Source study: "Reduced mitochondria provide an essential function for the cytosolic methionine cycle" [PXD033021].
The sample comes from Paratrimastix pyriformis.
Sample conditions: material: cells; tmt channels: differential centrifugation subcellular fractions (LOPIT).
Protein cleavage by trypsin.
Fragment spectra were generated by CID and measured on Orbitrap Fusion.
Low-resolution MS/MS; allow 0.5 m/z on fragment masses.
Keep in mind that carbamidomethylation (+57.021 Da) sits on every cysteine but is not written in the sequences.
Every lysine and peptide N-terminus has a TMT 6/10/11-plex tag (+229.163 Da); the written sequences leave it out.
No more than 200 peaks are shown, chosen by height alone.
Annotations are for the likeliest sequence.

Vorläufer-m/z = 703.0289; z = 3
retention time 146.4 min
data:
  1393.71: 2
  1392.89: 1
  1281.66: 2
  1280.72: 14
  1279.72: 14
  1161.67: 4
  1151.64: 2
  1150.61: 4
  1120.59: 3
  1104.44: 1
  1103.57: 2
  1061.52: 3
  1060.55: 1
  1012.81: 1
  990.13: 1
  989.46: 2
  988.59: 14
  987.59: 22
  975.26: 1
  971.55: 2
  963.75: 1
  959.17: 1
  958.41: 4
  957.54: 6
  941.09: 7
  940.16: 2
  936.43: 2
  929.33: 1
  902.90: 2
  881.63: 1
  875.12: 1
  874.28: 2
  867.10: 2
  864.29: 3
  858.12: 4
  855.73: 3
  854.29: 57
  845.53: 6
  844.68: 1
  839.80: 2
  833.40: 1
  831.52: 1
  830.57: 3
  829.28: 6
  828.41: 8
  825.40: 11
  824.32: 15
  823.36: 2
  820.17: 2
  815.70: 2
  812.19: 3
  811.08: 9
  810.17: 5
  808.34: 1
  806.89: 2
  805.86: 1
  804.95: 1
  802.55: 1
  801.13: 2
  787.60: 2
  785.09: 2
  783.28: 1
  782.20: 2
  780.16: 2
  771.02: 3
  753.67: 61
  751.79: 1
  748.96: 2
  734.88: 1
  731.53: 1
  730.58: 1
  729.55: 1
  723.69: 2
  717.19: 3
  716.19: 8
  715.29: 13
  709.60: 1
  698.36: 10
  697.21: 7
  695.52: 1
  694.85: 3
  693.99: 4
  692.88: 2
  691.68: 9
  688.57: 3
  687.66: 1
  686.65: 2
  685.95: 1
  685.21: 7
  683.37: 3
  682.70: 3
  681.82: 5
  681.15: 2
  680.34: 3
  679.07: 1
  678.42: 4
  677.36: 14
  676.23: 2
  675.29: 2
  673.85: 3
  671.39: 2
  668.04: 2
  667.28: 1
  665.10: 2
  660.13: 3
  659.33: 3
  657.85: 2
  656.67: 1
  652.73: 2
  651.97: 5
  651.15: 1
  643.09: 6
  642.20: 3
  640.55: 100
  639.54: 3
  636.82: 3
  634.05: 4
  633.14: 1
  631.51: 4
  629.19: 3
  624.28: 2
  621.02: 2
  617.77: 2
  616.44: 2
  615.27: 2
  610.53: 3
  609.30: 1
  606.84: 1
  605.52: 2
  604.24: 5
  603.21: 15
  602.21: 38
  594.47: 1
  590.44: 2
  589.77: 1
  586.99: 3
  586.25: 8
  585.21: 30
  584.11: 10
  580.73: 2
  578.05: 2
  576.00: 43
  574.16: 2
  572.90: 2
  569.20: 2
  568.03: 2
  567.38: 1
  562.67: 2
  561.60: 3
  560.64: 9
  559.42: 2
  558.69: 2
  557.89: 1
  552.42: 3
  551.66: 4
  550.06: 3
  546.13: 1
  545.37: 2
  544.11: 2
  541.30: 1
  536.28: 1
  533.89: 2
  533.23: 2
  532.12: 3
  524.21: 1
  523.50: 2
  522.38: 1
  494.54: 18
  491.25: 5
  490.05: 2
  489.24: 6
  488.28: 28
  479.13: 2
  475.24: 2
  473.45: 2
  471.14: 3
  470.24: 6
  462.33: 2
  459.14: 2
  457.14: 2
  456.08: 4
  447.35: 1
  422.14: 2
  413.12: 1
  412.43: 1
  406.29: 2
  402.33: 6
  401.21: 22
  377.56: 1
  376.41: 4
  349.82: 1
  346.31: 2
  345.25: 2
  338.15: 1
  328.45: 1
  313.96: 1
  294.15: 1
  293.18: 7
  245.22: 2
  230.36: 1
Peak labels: 401.21: y3 +PER | 488.28: y4 +S | 602.21: y5 +N | 715.29: y6 +L | 828.41: y7 +I | 957.54: y8 +E | 1120.59: y9 +Y | 560.64: y9 2+ | 491.25: b2 +NF | 677.36: b4 +SV | 824.32: b5 +F | 987.59: b6 +Y | 494.54: b6 2+ | 1150.61: b7 +Y | 576.00: b7 2+ | 1279.72: b8 +E | 640.55: b8 2+ | 753.67: b10 2+ +IL | 854.29: b12 2+ +NS | 584.11: y5-H2O | 585.21: y5-NH3 | 698.36: y6-NH3 | 402.33: y3 iso1 | 489.24: y4 iso1 | 586.25: y5-NH3 iso1 | 603.21: y5 iso1 | 678.42: b4 iso1 | 716.19: y6 iso1 | 958.41: y8 iso1 | 988.59: b6 iso1 | 1151.64: b7 iso1 | 1280.72: b8 iso1
Assignment: NFSVFYYEILNSPER
Conf.: near certain, 99%
Elemental formula: C96[13C]4H144N21[15N]O28 | Share of listed intensity explained: 60% | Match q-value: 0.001 | Protein: 14-3-3 protein epsilon (PAPYR_2795, A0ABQ8UP39) | Specificity: one end was not made by the enzyme | Order not fixed by the main ion series: N1-F2, S3-V4, P13-R15